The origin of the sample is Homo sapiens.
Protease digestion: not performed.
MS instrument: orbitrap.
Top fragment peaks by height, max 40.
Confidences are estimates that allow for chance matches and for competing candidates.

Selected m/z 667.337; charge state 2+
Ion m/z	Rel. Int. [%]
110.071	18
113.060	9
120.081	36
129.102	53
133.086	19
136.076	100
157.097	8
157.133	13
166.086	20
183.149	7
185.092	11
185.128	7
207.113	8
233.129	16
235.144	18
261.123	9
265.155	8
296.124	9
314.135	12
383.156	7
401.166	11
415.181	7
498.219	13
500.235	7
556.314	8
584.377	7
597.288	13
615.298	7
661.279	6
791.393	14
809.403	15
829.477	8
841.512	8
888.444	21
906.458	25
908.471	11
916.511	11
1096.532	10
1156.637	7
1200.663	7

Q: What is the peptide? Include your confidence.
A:
- YPSETTVKYVF: 99%

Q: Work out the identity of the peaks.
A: 120.08: immonium F; 136.08: immonium Y; 157.10: internal-PS-CO; 166.09: y(1); 185.09: internal-PS; 233.13: a(2); 261.12: b(2); 265.16: y(2); 296.12: internal-PSE-H2O; 314.14: internal-PSE; 415.18: internal-PSET; 556.31: y(4); 615.30: internal-PSETTV; 661.28: b(6)-H2O; 888.44: b(8)-H2O; 906.46: b(8)

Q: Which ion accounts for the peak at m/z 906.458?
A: At m/z 906.458 the ion is b(8), which denotes the first 8 residues (YPSETTVK), charge 1+.

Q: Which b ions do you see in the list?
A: b2 and b8.

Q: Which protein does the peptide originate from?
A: Laminin subunit gamma-1 (LAMC1, P11047), residues 615 to 625.

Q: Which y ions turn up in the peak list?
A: y1, y2 and y4.